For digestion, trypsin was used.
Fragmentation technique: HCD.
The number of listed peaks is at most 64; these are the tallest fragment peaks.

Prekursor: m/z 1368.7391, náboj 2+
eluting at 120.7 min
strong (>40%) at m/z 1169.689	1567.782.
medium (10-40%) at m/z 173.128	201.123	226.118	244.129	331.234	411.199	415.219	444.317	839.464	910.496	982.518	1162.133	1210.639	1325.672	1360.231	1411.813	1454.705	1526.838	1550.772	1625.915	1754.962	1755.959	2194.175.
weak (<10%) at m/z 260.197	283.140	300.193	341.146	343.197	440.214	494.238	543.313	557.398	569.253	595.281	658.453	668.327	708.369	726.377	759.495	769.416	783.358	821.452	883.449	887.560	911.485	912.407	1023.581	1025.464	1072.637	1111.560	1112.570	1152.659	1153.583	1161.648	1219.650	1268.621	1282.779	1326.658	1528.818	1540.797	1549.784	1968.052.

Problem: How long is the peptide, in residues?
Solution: Residue count: 25.

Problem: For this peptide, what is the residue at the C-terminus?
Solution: K = lysine.

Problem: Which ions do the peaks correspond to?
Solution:
260.197 y(2)
331.234 y(3)
444.317 y(4)
557.398 y(5)
658.453 y(6)
759.495 y(7)
887.560 y(8)
1072.637 y(10)
1169.689 y(11)
1282.779 y(12)
1411.813 y(13)
1526.838 y(14)
1625.915 y(15)
1754.962 y(16)
1968.052 y(18)
2194.175 y(20)
1161.648 y(21)²⁺
201.123 b(2)
300.193 b(3)
415.219 b(4)
543.313 b(5)
769.416 b(7)
883.449 b(8)
982.518 b(9)
1111.560 b(10)
1210.639 b(11)
1325.672 b(12)
1454.705 b(13)
1567.782 b(14)
1152.659 y(11)-NH3
1549.784 b(14)-H2O
1550.772 b(14)-NH3
173.128 a(2)
1360.231 parent-NH3²⁺
244.129 internal-DK
283.140 internal-PGQ
341.146 internal-PEN
343.197 internal-VDK
411.199 internal-PGQQ
440.214 internal-PENV
569.253 internal-PENVE
668.327 internal-PENVEV
1112.570 b(10) isotope
1755.959 y(16) isotope

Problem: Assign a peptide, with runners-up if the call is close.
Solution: SLVDKPENVEVDEIPGQQTTLLALK (99%)

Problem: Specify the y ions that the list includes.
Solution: y2, y3, y4, y5, y6, y7, y8, y10, y11, y12, y13, y14, y15, y16, y18, y20 and y21.

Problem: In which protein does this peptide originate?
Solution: RNA-binding protein KhpA (khpA, A0A1Z3N815, Bdellovibrio bacteriovorus), residues 14 to 38.

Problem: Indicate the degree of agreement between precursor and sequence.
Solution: From the calculated m/z, 1368.7369, an error of +1.6 ppm follows.